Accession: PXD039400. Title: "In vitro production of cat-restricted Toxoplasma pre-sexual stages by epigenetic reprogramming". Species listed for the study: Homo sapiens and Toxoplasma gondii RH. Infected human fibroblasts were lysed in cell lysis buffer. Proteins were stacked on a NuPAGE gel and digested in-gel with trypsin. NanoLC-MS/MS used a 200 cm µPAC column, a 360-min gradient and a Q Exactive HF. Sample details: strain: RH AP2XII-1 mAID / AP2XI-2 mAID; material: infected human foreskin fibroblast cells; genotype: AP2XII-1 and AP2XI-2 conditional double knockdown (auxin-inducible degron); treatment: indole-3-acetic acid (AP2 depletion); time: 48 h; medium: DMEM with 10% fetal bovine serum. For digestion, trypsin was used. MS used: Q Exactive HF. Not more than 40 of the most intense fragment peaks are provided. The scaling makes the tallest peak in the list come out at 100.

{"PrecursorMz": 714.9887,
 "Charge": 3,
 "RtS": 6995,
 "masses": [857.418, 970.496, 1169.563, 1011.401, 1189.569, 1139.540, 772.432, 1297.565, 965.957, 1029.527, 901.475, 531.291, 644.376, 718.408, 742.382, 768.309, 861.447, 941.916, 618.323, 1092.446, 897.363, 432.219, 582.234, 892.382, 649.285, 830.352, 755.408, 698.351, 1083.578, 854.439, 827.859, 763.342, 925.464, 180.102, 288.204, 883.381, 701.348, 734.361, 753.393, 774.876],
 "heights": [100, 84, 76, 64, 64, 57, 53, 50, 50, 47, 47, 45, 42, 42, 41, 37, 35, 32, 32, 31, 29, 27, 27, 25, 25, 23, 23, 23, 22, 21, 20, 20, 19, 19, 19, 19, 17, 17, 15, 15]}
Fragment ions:
582.234 y4
649.285 y10^2
763.342 y12^2
768.309 y5
827.859 y13^2
883.381 y14-H2O^2
892.382 y14^2
897.363 y6
941.916 y15^2
1011.401 y7
1297.565 y10
Candidates, best first:
- LM(+15.99)VEELDGTKNEWGW(+31.99)C(+57.02)K (prob. 85%)
- something else (prob. 15%)
Mods: oxidation on M2, dioxidation on W15 and carbamidomethylation on C16
Elemental formula: C92H139N23O32S2
Monoisotopic mass: 2141.9398 Da
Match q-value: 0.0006
Protein: Enolase 2 (ENO2, Q9BPL7)
Species: Toxoplasma gondii
Neutral mass: 2141.944 Da